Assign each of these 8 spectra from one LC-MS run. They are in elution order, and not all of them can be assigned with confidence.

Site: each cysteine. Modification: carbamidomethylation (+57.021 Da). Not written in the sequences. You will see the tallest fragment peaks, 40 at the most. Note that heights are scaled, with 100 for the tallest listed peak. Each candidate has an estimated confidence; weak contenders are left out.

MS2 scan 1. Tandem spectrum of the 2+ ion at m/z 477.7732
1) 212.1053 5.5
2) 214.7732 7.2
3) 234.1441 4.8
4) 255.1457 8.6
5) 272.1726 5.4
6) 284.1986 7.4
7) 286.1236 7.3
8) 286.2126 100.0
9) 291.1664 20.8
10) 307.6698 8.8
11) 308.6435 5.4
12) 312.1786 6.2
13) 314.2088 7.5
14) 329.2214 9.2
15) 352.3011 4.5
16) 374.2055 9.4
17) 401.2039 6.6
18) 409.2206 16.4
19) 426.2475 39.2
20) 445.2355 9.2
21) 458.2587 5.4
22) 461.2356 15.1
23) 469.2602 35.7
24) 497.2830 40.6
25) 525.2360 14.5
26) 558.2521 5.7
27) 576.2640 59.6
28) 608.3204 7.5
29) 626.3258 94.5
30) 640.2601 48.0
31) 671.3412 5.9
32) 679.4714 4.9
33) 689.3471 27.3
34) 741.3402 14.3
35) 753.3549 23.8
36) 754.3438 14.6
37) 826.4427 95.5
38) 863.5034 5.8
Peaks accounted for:
mz,ion
272.1726,y2 +PR
426.2475,y4 +PG
497.2830,y5 +A
626.3258,y6 +E
826.4427,y7 +K[Lactyl]
329.2214,b2 +KK[Lactyl]
458.2587,b3 +E
255.1457,y2-NH3
409.2206,y4-NH3
608.3204,y6-H2O
469.2602,p-NH3(2+)
401.2039,internal-K[Lactyl]EA
Possible sequences:
  KK[Lactyl]EAPGPR (75%)
  other (25%)

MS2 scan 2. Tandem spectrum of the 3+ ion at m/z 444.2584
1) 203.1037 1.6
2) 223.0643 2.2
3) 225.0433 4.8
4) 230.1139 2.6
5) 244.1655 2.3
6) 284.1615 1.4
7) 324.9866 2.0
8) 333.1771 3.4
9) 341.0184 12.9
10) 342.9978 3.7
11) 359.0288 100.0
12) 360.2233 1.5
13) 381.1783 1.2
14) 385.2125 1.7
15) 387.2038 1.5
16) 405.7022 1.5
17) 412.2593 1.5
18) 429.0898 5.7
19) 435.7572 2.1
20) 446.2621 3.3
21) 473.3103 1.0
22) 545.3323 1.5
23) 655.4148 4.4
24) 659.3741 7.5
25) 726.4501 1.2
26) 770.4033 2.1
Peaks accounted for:
mz,ion
244.1655,y2 +PK
655.4148,y6
726.4501,y7 +A
203.1037,b2 +TT
387.2038,b7(2+)
Possible sequences:
  TTTTK[Lactyl]APSVKPK (35%)
  other (65%)

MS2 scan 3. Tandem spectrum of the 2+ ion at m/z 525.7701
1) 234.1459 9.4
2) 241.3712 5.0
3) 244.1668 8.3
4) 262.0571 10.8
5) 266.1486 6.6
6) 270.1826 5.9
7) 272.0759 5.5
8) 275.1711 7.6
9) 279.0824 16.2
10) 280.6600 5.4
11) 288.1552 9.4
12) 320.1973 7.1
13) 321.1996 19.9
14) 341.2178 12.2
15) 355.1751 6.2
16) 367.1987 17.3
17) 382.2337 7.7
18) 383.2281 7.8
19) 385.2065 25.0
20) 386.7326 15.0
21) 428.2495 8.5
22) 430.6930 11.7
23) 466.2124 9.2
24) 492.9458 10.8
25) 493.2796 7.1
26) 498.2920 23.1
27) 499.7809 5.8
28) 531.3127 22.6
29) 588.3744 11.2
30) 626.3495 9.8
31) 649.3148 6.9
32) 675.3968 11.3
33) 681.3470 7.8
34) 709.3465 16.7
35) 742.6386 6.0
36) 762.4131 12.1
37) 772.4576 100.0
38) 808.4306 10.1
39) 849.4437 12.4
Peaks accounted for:
mz,ion
275.1711,y2 +QK
588.3744,y4 +K[Lactyl]L
675.3968,y5 +S
772.4576,y6 +P
386.7326,y6(2+)
279.0824,b2 +MM[Oxidation]
367.1987,internal-PSK[Lactyl]-H2O
385.2065,internal-PSK[Lactyl]
498.2920,internal-PSK[Lactyl]L
626.3495,internal-PSK[Lactyl]LQ
Possible sequences:
  MM[Oxidation]PSK[Lactyl]LQK (65%)
  M[Oxidation]MPSK[Lactyl]LQK (25%)
Organism: Homo sapiens

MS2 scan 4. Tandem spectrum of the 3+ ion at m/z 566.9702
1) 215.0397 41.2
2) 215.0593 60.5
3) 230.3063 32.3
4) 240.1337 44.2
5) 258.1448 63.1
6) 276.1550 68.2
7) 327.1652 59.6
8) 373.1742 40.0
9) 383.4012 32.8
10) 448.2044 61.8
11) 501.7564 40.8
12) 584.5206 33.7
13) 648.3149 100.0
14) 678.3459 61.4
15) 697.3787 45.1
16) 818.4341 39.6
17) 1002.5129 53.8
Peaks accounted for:
mz,ion
276.1550,y2 +EK
448.2044,y4 +GD
648.3149,y5 +K[Lactyl]
818.4341,y7 +AV
1002.5129,y9 +PS
501.7564,y9(2+)
258.1448,b2 +EK
697.3787,b6
373.1742,y3-H2O
240.1337,b2-H2O
327.1652,internal-PQT
Possible sequences:
  EKPQTLPSAVK[Lactyl]GDEK (40%)
  other (60%)

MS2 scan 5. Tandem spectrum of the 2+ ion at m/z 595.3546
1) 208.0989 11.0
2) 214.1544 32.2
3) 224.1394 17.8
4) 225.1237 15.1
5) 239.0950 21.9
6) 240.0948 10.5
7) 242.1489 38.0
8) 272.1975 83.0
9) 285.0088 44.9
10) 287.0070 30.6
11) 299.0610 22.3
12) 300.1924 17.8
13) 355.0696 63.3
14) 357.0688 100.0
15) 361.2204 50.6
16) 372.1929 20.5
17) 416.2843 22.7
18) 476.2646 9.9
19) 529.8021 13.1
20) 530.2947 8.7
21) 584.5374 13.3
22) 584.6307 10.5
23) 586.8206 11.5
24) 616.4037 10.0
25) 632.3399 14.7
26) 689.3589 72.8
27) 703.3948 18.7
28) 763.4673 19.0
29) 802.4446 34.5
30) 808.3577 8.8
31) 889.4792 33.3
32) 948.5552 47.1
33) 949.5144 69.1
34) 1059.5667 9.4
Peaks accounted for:
mz,ion
416.2843,y4
616.4037,y5 +K[Lactyl]
763.4673,y6 +F
948.5552,y8 +GQ
242.1489,b2 +LQ
300.1924,y5-NH3(2+)
1059.5667,y9-NH3
530.2947,y9-NH3(2+)
224.1394,b2-H2O
225.1237,b2-NH3
214.1544,a2
Possible sequences:
  LQGQFK[Lactyl]GLVK (40%)
  other (60%)

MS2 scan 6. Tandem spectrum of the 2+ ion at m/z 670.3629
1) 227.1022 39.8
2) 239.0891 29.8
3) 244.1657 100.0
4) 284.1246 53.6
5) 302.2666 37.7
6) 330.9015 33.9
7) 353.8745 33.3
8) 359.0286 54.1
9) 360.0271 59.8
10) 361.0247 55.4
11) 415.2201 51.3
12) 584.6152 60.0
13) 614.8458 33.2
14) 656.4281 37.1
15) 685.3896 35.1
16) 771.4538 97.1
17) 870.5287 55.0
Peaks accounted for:
mz,ion
244.1657,y2 +PK
656.4281,y5 +VK[Lactyl]L
771.4538,y6 +D
870.5287,y7 +V
284.1246,internal-EGP
415.2201,internal-DVK[Lactyl]
Possible sequences:
  GEGPEVDVK[Lactyl]LPK (40%)
  other (60%)

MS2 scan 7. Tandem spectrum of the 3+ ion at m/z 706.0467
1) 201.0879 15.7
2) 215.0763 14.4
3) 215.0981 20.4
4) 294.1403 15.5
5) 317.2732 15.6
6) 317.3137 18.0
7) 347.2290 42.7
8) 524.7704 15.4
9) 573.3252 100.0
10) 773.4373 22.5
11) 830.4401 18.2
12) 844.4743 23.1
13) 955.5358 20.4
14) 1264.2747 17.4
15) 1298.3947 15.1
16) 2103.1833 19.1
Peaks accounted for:
mz,ion
347.2290,y2 +K[Lactyl]K
573.3252,y4 +PE
773.4373,y6 +SL
844.4743,y7 +A
830.4401,b7
201.0879,internal-EA
Possible sequences:
  KPYVLNDLEAEASLPEK[Lactyl]K (35%)
  other (65%)

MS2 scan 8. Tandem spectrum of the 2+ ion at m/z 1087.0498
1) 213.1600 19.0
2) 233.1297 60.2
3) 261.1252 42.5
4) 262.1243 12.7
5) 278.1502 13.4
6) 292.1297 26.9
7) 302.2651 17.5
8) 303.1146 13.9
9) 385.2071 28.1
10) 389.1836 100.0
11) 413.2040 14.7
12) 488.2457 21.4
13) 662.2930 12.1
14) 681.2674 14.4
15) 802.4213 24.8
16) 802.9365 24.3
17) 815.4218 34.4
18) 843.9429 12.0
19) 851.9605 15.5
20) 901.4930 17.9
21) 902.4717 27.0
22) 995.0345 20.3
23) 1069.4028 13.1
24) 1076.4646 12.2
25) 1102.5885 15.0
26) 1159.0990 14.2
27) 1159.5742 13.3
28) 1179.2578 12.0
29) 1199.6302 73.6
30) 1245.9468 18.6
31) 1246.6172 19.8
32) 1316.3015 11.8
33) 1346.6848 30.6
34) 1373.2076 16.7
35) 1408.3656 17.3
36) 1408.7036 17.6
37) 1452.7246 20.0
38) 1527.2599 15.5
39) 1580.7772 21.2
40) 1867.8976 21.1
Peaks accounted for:
mz,ion
815.4218,y8
902.4717,y9 +S
1102.5885,y10 +K[Lactyl]
1199.6302,y11 +P
1346.6848,y12 +F
1580.7772,y14 +SF
413.2040,b4-NH3
385.2071,internal-PK[Lactyl]S
Possible sequences:
  QSTLYSFFPK[Lactyl]SPALSDANK (35%)
  QSTLYSFFPKSPALSDANK[Lactyl] (5%)
  other (60%)

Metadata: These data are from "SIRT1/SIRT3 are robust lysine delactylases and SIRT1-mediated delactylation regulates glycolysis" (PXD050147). Species: Homo sapiens. Sample details: strain: HepG2; material: cells; health: hepatoblastoma; genotype: SIRT1 knockout; extract: lysine lactylation peptide enrichment (pan anti-Kla). Digestion of the proteins employed trypsin. The measurements used Q Exactive HF as the mass spectrometer and HCD for fragmentation.